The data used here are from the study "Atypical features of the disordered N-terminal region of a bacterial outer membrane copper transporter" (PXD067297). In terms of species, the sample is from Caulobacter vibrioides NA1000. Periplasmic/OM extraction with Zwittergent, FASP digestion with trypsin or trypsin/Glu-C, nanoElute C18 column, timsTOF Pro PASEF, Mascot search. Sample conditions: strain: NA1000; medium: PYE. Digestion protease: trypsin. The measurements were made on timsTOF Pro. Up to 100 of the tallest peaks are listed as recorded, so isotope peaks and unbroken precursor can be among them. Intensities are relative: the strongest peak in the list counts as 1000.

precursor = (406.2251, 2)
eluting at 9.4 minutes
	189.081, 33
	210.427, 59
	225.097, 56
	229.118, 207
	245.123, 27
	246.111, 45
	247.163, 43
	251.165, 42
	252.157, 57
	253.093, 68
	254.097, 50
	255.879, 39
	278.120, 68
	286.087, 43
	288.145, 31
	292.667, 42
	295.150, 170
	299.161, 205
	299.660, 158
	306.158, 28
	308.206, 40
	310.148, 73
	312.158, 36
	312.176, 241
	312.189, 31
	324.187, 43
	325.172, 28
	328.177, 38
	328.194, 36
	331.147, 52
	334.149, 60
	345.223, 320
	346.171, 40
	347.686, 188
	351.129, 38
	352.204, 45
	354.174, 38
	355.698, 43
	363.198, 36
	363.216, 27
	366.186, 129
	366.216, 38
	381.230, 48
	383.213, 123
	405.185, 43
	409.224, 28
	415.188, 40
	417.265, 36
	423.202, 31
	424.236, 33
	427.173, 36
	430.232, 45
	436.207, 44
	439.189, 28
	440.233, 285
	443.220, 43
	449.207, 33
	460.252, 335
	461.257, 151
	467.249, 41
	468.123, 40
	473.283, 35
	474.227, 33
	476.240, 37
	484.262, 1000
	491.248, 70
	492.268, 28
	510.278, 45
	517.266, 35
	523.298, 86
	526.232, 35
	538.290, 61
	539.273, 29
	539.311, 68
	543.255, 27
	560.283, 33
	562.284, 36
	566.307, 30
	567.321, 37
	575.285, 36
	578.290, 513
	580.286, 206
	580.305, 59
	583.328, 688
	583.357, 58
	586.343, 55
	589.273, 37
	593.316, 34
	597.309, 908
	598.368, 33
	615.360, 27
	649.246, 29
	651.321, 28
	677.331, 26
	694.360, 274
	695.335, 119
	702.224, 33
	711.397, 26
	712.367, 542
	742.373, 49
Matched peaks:
m/z 312.176: y(2) +HR
m/z 383.213: y(3) +A
m/z 484.262: y(4) +T
m/z 583.328: y(5) +V
m/z 712.367: y(6) +E
m/z 229.118: b(2) +VE
m/z 295.150: y(2)-NH3
m/z 366.186: y(3)-NH3
m/z 566.307: y(5)-NH3
m/z 694.360: y(6)-H2O
m/z 347.686: y(6)-H2O++
m/z 310.148: internal-TAH
Ranked matches:
#1 VEVTAHR - confident, 99%
Chemical formula: C34H58N12O11
Theoretical neutral mass: 810.4348 Da
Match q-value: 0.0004
Organism: Caulobacter vibrioides
Precursor neutral mass: 810.436 Da